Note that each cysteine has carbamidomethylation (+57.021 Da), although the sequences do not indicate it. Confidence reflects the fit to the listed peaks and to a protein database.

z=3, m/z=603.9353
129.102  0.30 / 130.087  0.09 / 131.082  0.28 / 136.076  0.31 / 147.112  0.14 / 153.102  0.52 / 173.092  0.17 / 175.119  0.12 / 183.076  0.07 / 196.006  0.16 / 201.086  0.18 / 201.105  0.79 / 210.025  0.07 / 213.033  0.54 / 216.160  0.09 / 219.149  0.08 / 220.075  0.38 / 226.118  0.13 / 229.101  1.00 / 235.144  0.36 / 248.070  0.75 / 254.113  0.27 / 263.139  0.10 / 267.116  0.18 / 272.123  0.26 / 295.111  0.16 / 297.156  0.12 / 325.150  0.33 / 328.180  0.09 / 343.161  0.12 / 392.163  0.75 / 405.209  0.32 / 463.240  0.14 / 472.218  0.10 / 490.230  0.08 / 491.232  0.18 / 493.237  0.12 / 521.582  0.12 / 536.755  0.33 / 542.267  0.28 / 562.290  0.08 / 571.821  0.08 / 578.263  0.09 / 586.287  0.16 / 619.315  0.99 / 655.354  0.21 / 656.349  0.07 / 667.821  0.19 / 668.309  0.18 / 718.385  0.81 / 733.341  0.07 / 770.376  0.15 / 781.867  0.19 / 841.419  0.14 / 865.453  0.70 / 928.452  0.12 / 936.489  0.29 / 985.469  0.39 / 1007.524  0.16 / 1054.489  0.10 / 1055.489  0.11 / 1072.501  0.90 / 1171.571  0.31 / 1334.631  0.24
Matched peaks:
1072.50,y11
392.16,internal-PMY
248.07,b2
985.47,y10
220.08,a2
536.76,y11++
405.21,y4
136.08,Y immonium
1171.57,y12
129.10,y1-H2O
542.27,y5
131.08,y2++
1334.63,y13
655.35,y6
667.82,y13++
781.87,y15++
491.23,internal-PMYV
586.29,y12++
770.38,y7
147.11,y1
841.42,y8
928.45,y9
493.24,y10++
521.58,y15+++
1055.49,y11-H2O iso1
1054.49,y11-H2O
578.26,internal-PMYVS
328.18,y6++
130.09,y1-NH3
733.34,y14++
Possible sequences:
1) SCPMYVSGSADLHGSNK 99%
Monoisotopic mass: 1808.7822 Da
Matched intensity: 45%
Cleavages seen: 14 of 16
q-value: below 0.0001
Measured neutral mass: 1808.784 Da
Residues the ladder does not order: S1-C2, G14-S15

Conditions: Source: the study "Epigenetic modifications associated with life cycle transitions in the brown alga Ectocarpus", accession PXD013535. This one is from Ectocarpus siliculosus. The sample: strain: Ec32; material: histones from isolated nuclei; extract: acid-extracted histones, SDS-PAGE gel band, protease digest. Enzyme used for proteolysis: trypsin. Fragment spectra were generated by HCD and measured on Q Exactive HF-X.